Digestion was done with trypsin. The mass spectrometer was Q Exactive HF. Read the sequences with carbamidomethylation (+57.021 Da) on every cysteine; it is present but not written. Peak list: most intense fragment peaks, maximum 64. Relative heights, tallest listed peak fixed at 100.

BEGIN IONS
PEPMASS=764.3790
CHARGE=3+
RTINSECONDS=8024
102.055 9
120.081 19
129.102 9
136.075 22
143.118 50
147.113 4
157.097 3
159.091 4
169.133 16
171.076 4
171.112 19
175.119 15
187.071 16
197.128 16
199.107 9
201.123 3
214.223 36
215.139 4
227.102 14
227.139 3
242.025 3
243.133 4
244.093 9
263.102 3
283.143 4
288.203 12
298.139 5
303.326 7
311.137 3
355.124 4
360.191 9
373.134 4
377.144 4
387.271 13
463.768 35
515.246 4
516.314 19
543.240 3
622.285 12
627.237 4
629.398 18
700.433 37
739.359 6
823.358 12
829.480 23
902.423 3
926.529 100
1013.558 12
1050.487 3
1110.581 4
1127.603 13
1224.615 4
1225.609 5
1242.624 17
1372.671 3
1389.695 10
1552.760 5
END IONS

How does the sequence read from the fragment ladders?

The neutral mass is 2290.115 Da for the 3+ precursor at m/z 764.3790.

y-ion series, C-terminus onward, starting at 19.018 (water plus a proton):
y1 175.119: +156.101 = R
y2 288.203: +113.084 = L/I
y3 387.271: +99.068 = V
y4 516.314: +129.043 = E
y5 629.398: +113.084 = L/I
y6 700.433: +71.035 = A
y7 829.480: +129.047 = E
y8 926.529: +97.049 = P
y9 1013.558: +87.029 = S
y10 1127.603: +114.045 = N
y11 1242.624: +115.021 = D
y12 1389.695: +147.071 = F
y13 1552.760: +163.065 = Y
Beyond the last y ion, up to the whole peptide (MH+): 738.36 = residues not identified by this step

b ladder as read from the N-terminus, with a proton (1.007) as the base:
b2 171.112: +170.105 = possibly A + V, or G + L/I
b? 543.240: +372.128 = residues not identified by this step
b? 739.359: +196.119 = possibly P + V
b? 902.423: +163.064 = Y

Together the steps give <170.105><372.128><196.119>YFDNSPEALEVLR, with each open stretch written as its mass. Leu and Ile weigh the same, so both are written L.

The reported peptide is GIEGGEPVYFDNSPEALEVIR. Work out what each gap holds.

The gap of 170.105 is GI, calculated 170.106.
The gap of 372.128 is EGGE, calculated 372.128.
The gap of 196.119 is PV, calculated 196.121.
Total: 2290.112 Da calculated, 2290.115 Da from the precursor.

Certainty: high
Ion assignments: 175.119 -> y1 | 288.203 -> y2 | 387.271 -> y3 | 516.314 -> y4 | 629.398 -> y5 | 700.433 -> y6 | 829.480 -> y7 | 926.529 -> y8 | 463.768 -> y8^2+ | 1013.558 -> y9 | 1127.603 -> y10 | 1242.624 -> y11 | 1389.695 -> y12 | 1552.760 -> y13 | 171.112 -> b2 | 543.240 -> b6 | 739.359 -> b8 | 902.423 -> b9 | 1110.581 -> y10-NH3 | 1224.615 -> y11-H2O | 1225.609 -> y11-NH3 | 1372.671 -> y12-NH3 | 622.285 -> b7-H2O | 143.118 -> a2 | 515.246 -> a6 | 169.133 -> int. PV-CO | 187.071 -> int. EG | 197.128 -> int. PV | 199.107 -> int. EP-CO | 215.139 -> int. IE-CO | 227.102 -> int. EP | 243.133 -> int. IE | 244.093 -> int. EGG | 263.102 -> int. FD | 283.143 -> int. YF-CO | 298.139 -> int. PEA | 311.137 -> int. YF | 360.191 -> int. PVY | 373.134 -> int. EGGE | 377.144 -> int. FDN | 102.055 -> Imm-E | 120.081 -> Imm-F | 136.075 -> Imm-Y